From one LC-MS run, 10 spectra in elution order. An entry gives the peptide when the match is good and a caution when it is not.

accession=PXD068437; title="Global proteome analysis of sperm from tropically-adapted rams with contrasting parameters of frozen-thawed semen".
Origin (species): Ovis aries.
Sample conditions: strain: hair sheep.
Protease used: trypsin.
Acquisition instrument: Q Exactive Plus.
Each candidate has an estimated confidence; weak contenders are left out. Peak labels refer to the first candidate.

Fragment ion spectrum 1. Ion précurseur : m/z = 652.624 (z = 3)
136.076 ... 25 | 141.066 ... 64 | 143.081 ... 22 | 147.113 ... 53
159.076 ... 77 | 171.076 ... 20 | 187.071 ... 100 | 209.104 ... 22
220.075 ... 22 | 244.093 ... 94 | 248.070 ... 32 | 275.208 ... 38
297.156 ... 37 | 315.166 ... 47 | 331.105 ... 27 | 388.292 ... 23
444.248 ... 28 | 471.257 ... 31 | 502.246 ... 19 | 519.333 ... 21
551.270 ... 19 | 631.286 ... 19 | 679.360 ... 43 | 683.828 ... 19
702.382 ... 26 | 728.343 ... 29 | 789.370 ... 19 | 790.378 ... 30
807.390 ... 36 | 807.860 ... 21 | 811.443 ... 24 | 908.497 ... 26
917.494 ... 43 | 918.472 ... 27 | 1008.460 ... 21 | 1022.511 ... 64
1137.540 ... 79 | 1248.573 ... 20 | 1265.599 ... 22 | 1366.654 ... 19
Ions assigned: 147.113 [y(1)]; 275.208 [y(2)]; 388.292 [y(3)]; 519.333 [y(4)]; 679.360 [y(5)]; 1022.511 [y(8)]; 1137.540 [y(9)]; 1265.599 [y(10)]; 1366.654 [y(11)]; 683.828 [y(11)++]; 187.071 [b(2)]; 244.093 [b(3)]; 1248.573 [y(10)-NH3]; 159.076 [a(2)]; 220.075 [int C[+57.0215]S-CO]; 248.070 [int C[+57.0215]S]
Putative IDs:
1. GEGVC[+57.0215]STQN[+0.9840]SQQC[+57.0215]MLKK (confidence 98%)
From protein: Acrosomal vesicle protein 1 (ACRV1, A0AC11C2Z7); Observed mass: 1954.850 Da

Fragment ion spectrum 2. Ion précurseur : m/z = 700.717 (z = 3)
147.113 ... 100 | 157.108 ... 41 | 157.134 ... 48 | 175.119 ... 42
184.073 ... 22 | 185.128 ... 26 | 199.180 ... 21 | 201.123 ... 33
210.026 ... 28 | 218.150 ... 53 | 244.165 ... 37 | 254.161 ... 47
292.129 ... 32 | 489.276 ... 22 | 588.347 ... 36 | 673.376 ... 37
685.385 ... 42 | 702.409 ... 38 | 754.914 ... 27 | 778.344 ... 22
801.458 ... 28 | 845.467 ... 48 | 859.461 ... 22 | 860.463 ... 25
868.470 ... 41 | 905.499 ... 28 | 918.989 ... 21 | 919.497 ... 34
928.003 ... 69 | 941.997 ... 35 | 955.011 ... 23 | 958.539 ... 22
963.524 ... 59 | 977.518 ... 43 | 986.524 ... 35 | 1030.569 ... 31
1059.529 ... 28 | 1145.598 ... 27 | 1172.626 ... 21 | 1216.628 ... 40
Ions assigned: 147.113 [y(1)]; 218.150 [y(2)]; 958.539 [y(9)]; 254.161 [b(2)]; 673.376 [b(6)]; 868.470 [b(16)++]; 941.997 [b(17)++]; 977.518 [b(18)++]; 201.123 [y(2)-NH3]; 963.524 [y(18)-H2O++]; 859.461 [b(16)-H2O++]
Putative IDs:
1. RPPPPQPS[+27.9949]TRPPQALSFAK (confidence 20%)
2. RPPPPQPSTRPPQALS[+27.9949]FAK (confidence 10%)
3. RPPPPQPST[+27.9949]RPPQALSFAK (confidence 10%)
4. something unlisted (confidence 60%)
Observed mass: 2099.129 Da

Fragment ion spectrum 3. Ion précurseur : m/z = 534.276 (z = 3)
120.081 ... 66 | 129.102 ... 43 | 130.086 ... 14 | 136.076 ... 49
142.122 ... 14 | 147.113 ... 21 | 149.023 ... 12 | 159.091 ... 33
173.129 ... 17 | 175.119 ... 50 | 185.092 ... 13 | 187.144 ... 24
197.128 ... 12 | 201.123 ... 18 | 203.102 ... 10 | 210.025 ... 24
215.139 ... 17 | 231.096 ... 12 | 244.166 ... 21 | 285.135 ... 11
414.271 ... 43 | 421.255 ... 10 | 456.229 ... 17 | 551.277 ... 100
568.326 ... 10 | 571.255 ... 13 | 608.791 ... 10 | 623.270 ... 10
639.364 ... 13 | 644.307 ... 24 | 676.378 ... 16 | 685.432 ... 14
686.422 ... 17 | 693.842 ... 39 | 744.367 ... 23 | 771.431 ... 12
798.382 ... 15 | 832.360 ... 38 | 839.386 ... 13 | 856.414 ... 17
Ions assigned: 175.119 [y(1)]; 832.360 [y(7)]; 551.277 [y(9)++]; 608.791 [y(10)++]; 644.307 [y(11)++]; 693.842 [y(12)++]; 744.367 [y(13)++]; 215.139 [b(2)]; 197.128 [b(2)-H2O]; 187.144 [a(2)]
Putative IDs:
1. LTVADIRPGMENER (confidence 99%)
Observed mass: 1599.806 Da

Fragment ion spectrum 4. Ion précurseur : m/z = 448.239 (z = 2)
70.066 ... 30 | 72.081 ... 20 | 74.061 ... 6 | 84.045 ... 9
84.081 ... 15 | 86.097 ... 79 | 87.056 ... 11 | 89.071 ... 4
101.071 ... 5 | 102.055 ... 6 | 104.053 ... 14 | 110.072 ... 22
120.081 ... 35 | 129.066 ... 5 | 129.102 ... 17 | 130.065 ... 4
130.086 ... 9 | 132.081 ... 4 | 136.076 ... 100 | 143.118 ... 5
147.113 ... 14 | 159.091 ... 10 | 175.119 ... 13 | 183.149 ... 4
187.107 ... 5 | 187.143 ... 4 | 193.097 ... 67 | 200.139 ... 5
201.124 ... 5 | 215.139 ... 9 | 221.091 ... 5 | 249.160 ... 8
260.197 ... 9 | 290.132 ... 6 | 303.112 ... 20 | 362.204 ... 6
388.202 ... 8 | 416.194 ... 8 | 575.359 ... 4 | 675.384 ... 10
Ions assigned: 147.113 [y(1)]; 260.197 [y(2)]; 675.384 [y(6)]; 221.091 [b(2)]; 129.102 [y(1)-H2O]; 130.086 [y(1)-NH3]; 193.097 [a(2)]; 303.112 [int GMN]; 416.194 [int GMNI]; 84.081 [imm. K-NH3]; 86.097 [imm. L/I]; 87.056 [imm. N]; 104.053 [imm. M]; 136.076 [imm. Y]
Putative IDs:
1. GYGMNILK (confidence 25%)
2. something unlisted (confidence 75%)
Observed mass: 894.463 Da

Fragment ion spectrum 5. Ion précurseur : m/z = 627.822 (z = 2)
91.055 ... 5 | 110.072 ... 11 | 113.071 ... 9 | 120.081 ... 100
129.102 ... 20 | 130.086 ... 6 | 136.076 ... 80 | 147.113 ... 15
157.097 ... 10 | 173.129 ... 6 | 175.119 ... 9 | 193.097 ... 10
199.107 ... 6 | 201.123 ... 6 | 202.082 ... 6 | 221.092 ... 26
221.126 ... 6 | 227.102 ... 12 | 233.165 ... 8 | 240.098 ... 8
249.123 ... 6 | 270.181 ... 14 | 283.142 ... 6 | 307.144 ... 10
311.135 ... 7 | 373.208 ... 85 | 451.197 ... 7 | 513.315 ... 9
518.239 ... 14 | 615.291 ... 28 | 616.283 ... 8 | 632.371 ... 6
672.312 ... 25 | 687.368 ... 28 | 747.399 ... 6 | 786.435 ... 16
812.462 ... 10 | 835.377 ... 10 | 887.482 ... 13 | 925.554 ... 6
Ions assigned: 147.113 [y(1)]; 373.208 [y(3)]; 687.368 [y(6)]; 786.435 [y(7)]; 887.482 [y(8)]; 221.092 [b(2)]; 129.102 [y(1)-H2O]; 130.086 [y(1)-NH3]; 451.197 [b(4)-H2O]; 193.097 [a(2)]; 173.129 [int TV-CO]; 199.107 [int PE-CO]; 201.123 [int TV]; 202.082 [int SN]; 221.126 [int FT-CO]; 227.102 [int PE]; 249.123 [int FT]; 120.081 [imm. F]; 136.076 [imm. Y]
Putative IDs:
1. YGFTVSNIPEK (confidence 99%)
Observed mass: 1253.629 Da

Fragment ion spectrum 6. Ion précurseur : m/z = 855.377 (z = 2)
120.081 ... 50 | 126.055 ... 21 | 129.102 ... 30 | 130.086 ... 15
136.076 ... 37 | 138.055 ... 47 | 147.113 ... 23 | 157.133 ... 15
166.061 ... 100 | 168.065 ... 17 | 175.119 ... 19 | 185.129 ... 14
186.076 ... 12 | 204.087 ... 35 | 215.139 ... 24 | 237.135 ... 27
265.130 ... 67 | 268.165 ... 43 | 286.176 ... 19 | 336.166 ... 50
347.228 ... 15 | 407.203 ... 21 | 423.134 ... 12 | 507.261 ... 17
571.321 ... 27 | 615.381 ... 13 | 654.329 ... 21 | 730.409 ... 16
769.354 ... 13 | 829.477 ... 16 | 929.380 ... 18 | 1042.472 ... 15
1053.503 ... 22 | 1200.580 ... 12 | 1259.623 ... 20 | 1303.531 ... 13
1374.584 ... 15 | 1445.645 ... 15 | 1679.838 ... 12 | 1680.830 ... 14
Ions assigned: 147.113 [y(1)]; 347.228 [y(3)]; 507.261 [y(4)]; 654.329 [y(5)]; 769.354 [y(6)]; 929.380 [y(7)]; 1042.472 [y(8)]; 1303.531 [y(10)]; 1374.584 [y(11)]; 166.061 [b(1)]; 265.130 [b(2)]; 336.166 [b(3)]; 407.203 [b(4)]; 129.102 [y(1)-H2O]; 130.086 [y(1)-NH3]; 237.135 [a(2)]; 215.139 [int TL]; 423.134 [int C[+57.0215]DF]; 120.081 [imm. F]
Putative IDs:
1. [+27.9949]-HVAAC[+57.0215]TLC[+57.0215]DFC[+57.0215]SLK (confidence 90%)
Observed mass: 1708.739 Da

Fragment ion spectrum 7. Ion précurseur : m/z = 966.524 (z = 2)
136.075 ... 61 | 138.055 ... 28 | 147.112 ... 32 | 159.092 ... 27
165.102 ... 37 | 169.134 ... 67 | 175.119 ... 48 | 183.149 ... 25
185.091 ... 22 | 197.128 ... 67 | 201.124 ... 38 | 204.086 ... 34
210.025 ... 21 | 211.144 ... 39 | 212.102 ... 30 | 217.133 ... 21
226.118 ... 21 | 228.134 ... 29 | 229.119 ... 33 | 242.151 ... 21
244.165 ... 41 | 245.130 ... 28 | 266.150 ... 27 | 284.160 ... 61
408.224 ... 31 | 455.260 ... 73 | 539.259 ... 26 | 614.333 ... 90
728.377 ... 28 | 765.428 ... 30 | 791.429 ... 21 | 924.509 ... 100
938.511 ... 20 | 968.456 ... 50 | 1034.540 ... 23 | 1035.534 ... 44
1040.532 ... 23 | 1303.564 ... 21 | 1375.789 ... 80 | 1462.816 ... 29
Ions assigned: 147.112 [y(1)]; 244.165 [y(2)]; 455.260 [y(4)]; 728.377 [y(6)]; 924.509 [y(8)]; 1375.789 [y(12)]; 1462.816 [y(13)]; 197.128 [b(2)]; 284.160 [b(3)]; 1035.534 [y(9)-NH3]; 266.150 [b(3)-H2O]; 539.259 [b(5)-H2O]; 169.134 [a(2)]; 183.149 [int PL-CO]; 185.091 [int SP]; 211.144 [int PL]; 212.102 [int PN]; 226.118 [int QP]; 242.151 [int IQ]; 159.092 [imm. W]
Putative IDs:
1. PVSWSPLIQPVC[+57.0215]LPNPK (confidence 99%)
Observed mass: 1931.033 Da

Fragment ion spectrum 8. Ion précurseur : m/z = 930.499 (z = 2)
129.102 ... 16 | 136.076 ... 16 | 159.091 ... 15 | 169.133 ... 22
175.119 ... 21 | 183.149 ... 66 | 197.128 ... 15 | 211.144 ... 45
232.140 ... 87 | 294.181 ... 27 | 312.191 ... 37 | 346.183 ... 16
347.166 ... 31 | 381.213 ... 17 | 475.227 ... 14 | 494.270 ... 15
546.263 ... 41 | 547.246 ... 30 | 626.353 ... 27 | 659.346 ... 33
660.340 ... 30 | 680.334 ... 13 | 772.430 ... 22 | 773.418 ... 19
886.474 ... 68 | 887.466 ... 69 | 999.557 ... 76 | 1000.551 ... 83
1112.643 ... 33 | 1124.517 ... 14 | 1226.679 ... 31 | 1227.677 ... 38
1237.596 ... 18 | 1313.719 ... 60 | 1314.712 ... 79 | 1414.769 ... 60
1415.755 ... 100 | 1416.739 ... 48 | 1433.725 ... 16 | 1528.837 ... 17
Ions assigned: 175.119 [y(1)]; 232.140 [y(2)]; 346.183 [y(3)]; 475.227 [y(4)]; 546.263 [y(5)]; 659.346 [y(6)]; 772.430 [y(7)]; 886.474 [y(8)]; 999.557 [y(9)]; 1112.643 [y(10)]; 1227.677 [y(11)]; 1415.755 [y(13)]; 1528.837 [y(14)]; 183.149 [int PL-CO]; 211.144 [int PL]; 294.181 [int PLT-H2O]; 312.191 [int PLT]
Putative IDs:
1. FSPLTSN[+0.9840]LINLLAENGR (confidence 75%)
2. something unlisted (confidence 25%)
Observed mass: 1858.983 Da

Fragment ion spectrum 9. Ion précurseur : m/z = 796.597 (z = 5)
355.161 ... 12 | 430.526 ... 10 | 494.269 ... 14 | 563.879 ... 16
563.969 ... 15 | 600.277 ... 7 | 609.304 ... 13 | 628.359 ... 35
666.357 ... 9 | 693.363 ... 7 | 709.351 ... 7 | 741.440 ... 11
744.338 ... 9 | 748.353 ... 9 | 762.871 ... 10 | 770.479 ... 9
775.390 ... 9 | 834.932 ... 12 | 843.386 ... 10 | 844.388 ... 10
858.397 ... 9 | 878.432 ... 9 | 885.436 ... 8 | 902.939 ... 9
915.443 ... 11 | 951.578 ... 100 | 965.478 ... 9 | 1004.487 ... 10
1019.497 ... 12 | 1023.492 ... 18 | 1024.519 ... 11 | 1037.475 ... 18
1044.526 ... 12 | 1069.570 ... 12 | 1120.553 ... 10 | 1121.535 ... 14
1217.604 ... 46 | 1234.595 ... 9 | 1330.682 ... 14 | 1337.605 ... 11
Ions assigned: 628.359 [y(5)]; 741.440 [y(6)]; 951.578 [y(8)]; 834.932 [y(14)++]; 1037.475 [b(8)]; 1024.519 [b(17)++]; 1120.553 [y(19)-NH3++]; 1234.595 [b(10)-H2O]; 355.161 [int PEQ]
Putative IDs:
1. TFDFEHFLSKPEQLTLNMEDDEETKPILGWIPR with an M+3 precursor (confidence 60%)
2. something unlisted (confidence 40%)
Observed mass: 3977.949 Da (M+3 peak)

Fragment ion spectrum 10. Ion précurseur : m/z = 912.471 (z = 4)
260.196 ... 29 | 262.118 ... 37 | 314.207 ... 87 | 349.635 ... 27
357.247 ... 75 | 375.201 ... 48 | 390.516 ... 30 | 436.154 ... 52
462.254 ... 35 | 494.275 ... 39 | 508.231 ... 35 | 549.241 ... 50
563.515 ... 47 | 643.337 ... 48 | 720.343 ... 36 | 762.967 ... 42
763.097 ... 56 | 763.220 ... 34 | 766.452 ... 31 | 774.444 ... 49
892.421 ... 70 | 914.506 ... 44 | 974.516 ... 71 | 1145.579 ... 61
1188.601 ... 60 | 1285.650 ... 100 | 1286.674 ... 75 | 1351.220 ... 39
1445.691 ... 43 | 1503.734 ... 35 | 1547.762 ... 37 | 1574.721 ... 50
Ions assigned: 260.196 [y(2)]; 357.247 [y(3)]; 1188.601 [y(12)]; 1285.650 [y(13)]; 643.337 [y(13)++]; 1445.691 [y(14)]; 314.207 [b(3)]; 375.201 [int IFN]
Putative IDs:
1. SLLVEPEGLEKEEIFNFLLC[+57.0215]PSGAEASESLPLK with an M+1 precursor (confidence 60%)
2. something unlisted (confidence 40%)
Observed mass: 3645.855 Da (M+1 peak)